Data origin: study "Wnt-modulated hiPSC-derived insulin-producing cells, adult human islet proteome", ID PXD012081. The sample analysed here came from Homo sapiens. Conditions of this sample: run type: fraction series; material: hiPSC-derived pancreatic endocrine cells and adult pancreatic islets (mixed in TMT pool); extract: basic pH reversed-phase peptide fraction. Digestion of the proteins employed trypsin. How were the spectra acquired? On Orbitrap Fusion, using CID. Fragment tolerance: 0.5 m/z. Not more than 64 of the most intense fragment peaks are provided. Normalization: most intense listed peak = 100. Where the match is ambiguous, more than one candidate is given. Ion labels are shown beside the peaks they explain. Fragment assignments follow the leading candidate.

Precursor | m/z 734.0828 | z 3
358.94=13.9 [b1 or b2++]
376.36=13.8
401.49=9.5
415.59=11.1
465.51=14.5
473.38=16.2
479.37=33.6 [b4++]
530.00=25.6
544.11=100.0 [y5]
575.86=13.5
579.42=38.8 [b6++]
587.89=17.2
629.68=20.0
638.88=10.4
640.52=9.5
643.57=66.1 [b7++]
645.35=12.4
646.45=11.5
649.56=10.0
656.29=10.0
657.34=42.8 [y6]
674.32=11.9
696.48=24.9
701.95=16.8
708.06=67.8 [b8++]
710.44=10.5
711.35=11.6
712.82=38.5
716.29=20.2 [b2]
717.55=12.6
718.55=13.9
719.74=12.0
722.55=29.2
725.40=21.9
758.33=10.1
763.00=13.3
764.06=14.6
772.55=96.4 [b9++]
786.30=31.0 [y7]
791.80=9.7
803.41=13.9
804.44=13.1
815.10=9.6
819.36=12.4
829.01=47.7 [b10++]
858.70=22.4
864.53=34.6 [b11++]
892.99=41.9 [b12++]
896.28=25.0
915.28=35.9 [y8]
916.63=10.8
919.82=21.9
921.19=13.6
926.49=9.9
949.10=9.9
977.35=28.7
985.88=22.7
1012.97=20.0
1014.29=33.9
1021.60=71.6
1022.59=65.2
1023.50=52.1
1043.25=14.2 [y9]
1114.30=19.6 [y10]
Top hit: (tmt)-EK(tmt)LQEAQEELAGLQR (confidence 99%)
Monoisotopic mass: 2199.2265 Da | Precursor mass error: +0.0 ppm | Share of listed intensity explained: 44% | Bonds covered: 10 of 14 | Protein: CAP-Gly domain-containing linker protein 2 (CLIP2, Q9UDT6) | Residues: 687-701 | Protein's organism: Homo sapiens | Precursor neutral mass: 2199.227 Da | Order not fixed by the main ion series: E1-K2, L3-Q4, L13-R15